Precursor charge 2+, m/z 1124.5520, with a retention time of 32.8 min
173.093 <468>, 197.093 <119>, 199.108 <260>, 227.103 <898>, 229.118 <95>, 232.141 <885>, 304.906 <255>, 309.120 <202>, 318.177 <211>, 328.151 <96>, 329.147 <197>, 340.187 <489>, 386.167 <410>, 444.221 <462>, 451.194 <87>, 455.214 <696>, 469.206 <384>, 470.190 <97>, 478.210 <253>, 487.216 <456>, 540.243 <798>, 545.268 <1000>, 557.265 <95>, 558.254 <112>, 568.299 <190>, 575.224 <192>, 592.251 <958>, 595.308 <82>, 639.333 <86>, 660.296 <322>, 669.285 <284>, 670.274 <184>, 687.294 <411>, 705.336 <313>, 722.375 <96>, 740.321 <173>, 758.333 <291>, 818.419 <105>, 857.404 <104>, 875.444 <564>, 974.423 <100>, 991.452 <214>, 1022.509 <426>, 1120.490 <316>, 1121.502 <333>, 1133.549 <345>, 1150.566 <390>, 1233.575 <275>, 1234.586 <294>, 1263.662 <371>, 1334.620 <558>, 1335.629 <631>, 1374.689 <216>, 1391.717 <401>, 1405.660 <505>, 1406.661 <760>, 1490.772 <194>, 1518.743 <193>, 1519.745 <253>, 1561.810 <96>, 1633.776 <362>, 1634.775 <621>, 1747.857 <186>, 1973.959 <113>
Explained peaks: 318.177 is y3 +GNK | 478.210 is y4 +C(cam) | 592.251 is y5 +N | 705.336 is y6 +I | 818.419 is y7 +L | 875.444 is y8 +G | 1022.509 is y9 +F | 1150.566 is y10 +Q | 1263.662 is y11 +I | 1391.717 is y12 +Q | 1490.772 is y13 +V | 1561.810 is y14 +A | 329.147 is b3 +(ac)-TAN | 386.167 is b4 +G | 487.216 is b5 +T | 558.254 is b6 +A | 687.294 is b7 +E | 758.333 is b8 +A | 857.404 is b9 +V | 575.224 is y5-NH3 | 1133.549 is y10-NH3 | 1374.689 is y12-NH3 | 197.093 is b2-H2O | 469.206 is b5-H2O | 470.190 is b5-NH3 | 540.243 is b6-H2O | 669.285 is b7-H2O | 670.274 is b7-NH3 | 740.321 is b8-H2O | 173.093 is internal TA
Peptide: (ac)-TANGTAEAVQIQFGLINC(cam)GNK 0.99
Formula: C95H154N28O33S
Monoisotopic mass: 2247.0954 Da
Mass error: -2.6 ppm
Intensity explained: 44%
Backbone bonds with an ion: 16 of 20
Protein match: Fascin (FSCN1, Q16658)
Taxon: Homo sapiens
Neutral mass: 2247.089 Da
Order not shown by the fragments: T1-N3, G19-K21

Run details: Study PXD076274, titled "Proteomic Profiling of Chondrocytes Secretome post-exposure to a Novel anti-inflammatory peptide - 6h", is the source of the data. The biological material was derived from Homo sapiens. Sample details: strain: SW1353. The proteins had been digested by trypsin. MS instrument: Q Exactive HF.